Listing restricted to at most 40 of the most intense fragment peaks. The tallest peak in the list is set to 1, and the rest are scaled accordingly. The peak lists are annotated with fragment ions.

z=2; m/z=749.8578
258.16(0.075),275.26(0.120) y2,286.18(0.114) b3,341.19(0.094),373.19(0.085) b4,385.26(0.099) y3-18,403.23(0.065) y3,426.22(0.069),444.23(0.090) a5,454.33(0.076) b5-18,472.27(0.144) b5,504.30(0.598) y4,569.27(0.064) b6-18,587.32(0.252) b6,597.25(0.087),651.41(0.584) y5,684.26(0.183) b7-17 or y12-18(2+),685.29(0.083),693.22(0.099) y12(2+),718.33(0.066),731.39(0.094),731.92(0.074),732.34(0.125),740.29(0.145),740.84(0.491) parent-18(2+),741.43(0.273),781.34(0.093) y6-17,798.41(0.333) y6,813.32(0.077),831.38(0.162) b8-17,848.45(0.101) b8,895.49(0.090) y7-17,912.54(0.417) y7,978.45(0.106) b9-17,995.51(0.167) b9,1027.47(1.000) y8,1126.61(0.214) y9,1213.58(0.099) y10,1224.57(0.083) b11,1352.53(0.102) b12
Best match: LGDSVDNFFTQQK (confidence 99%)
Molecular formula: C66H99N17O23; Monoisotopic mass: 1497.7100 Da; Precursor mass error: -6.0 ppm; Cleavages seen: 11 of 12; From protein: GTP cyclohydrolase II (AB1Y20_001569, A0AB34K846); Taxon: Prymnesium parvum; Observed mass: 1497.701 Da; Order not shown by the fragments: G2-D3

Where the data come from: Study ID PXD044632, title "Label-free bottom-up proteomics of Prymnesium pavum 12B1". Source organism: Prymnesium parvum. Sample details: strain: 12B1; material: lyophilized cell pellet; extract: tryptic peptides (urea/SDS lysate). Enzyme: trypsin. Tandem mass spectra were obtained on Orbitrap Fusion by means of CID fragmentation. Fragment masses are of low resolution, good to about 0.5 m/z.